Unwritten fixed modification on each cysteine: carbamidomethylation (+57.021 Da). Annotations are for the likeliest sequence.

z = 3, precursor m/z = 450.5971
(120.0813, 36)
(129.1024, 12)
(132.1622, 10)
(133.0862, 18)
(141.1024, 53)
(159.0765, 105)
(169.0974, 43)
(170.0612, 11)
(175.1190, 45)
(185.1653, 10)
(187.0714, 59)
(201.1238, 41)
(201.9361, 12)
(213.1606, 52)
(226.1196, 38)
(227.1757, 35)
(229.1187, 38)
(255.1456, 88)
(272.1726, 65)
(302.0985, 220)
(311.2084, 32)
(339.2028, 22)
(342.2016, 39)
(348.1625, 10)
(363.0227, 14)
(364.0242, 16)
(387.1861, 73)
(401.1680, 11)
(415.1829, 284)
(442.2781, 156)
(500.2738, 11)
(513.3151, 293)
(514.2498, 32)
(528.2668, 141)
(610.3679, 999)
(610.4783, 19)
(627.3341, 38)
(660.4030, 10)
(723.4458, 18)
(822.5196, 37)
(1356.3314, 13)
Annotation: 141.1024 int. PA-CO, 159.0765 a2, 169.0974 int. PA, 175.1190 y1, 185.1653 int. IV-CO, 187.0714 b2, 201.1238 int. DI-CO, 213.1606 int. IV, 226.1196 int. PAG, 227.1757 int. II, 229.1187 int. DI, 255.1456 y2-NH3, 272.1726 y2, 302.0985 b3, 339.2028 int. IPAG, 342.2016 int. DII, 387.1861 a4, 415.1829 b4, 442.2781 y4, 500.2738 a5, 513.3151 y5, 528.2668 b5, 610.3679 y6, 627.3341 b6, 723.4458 y7, 822.5196 y8
Best match: DADIIVIPAGIPR (firm, 99%)
Modified residues: none | Bond coverage: 10 of 12 | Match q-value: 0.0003 | Protein: Malate dehydrogenase (SMACR_07106, A0A8S8ZPP0) | Measured neutral mass: 1348.769 Da

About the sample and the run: The analysed material came from Sordaria macrospora. Conditions of this sample: material: mycelium; medium: biomalt maize medium (BMM), liquid; time: 3 days growth; extract: anti-TagRFP-T pulldown, in-gel tryptic digest. Digestion of the proteins employed trypsin. Instrument used: Q Exactive HF. Where isotope peaks gave a fragment's charge, it was converted to its singly charged m/z.